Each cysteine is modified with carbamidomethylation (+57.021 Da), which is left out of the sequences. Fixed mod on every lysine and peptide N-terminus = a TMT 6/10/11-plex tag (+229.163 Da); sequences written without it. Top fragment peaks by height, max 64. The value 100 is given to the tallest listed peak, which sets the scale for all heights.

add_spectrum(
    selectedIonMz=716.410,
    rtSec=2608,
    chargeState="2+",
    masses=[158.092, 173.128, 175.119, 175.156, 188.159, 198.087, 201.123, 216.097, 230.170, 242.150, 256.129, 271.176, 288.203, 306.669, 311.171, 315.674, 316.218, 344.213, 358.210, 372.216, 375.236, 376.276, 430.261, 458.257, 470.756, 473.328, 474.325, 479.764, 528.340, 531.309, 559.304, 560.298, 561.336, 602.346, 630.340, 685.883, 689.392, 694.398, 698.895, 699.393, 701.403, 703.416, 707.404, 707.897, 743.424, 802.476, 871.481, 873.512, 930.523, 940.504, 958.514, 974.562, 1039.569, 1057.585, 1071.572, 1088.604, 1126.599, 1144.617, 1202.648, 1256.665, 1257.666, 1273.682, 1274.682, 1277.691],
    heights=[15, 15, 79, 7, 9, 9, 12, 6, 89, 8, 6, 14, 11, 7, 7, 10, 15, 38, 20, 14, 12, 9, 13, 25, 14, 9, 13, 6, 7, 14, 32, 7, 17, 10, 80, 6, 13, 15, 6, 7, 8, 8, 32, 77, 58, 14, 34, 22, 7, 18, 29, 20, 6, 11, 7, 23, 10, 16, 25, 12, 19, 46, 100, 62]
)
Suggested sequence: NNTALQSVSLR, 0.99
Monoisotopic mass: 1430.8044 Da | Cleavages seen: 10 of 10 | Precursor neutral mass: 1430.805 Da | Order not fixed by the main ion series: none
Peak labels:
m/z 175.119: y1 +R
m/z 288.203: y2 +L
m/z 375.236: y3 +S
m/z 561.336: y5 +SV
m/z 689.392: y6 +Q
m/z 802.476: y7 +L
m/z 873.512: y8 +A
m/z 974.562: y9 +T
m/z 1088.604: y10 +N
m/z 344.213: b1 +N
m/z 458.257: b2 +N
m/z 559.304: b3 +T
m/z 630.340: b4 +A
m/z 743.424: b5 +L
m/z 871.481: b6 +Q
m/z 958.514: b7 +S
m/z 1057.585: b8 +V
m/z 1144.617: b9 +S
m/z 158.092: y1-NH3
m/z 271.176: y2-NH3
m/z 358.210: y3-NH3
m/z 1071.572: y10-NH3
m/z 940.504: b7-H2O
m/z 1039.569: b8-H2O
m/z 1126.599: b9-H2O
m/z 316.218: a1
m/z 430.261: a2
m/z 531.309: a3
m/z 602.346: a4
m/z 930.523: a7
m/z 707.404: p-H2O 2+
m/z 707.897: p-NH3 2+
m/z 173.128: int(SL-CO)
m/z 198.087: int(NT-H2O)
m/z 201.123: int(SL)
m/z 216.097: int(NT)
m/z 242.150: int(LQ)
m/z 230.170: whole tag

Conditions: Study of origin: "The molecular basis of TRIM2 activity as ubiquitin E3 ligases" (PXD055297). Species in the dataset: Homo sapiens and Mus musculus. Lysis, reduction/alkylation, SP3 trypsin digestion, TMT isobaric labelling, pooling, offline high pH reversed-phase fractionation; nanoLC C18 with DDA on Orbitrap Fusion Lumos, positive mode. Sample details: method: TMT isobaric labelling, high pH reversed-phase fractionation, nanoLC-MS/MS DDA; fraction: fraction 10. The proteins were cleaved with trypsin. Peptide fragmentation: HCD.